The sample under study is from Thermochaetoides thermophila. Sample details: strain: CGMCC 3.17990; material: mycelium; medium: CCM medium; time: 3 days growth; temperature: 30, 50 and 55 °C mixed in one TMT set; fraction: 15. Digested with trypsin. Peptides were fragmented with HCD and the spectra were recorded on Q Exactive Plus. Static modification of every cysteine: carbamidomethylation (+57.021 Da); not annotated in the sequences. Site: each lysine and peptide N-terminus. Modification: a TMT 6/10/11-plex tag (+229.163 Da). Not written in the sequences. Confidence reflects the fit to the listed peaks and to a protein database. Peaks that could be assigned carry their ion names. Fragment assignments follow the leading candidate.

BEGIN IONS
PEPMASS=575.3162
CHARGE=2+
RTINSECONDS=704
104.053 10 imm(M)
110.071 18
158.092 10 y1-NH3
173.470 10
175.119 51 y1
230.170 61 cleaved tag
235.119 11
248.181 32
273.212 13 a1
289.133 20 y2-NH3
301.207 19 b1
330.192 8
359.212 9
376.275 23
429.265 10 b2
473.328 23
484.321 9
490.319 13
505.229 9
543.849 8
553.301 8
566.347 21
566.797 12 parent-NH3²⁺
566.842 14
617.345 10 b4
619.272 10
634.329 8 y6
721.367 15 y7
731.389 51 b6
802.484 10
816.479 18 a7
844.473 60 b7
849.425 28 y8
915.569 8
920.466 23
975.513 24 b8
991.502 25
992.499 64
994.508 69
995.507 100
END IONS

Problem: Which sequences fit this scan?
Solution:
1. AQSTGGLMR (very strong, 99%)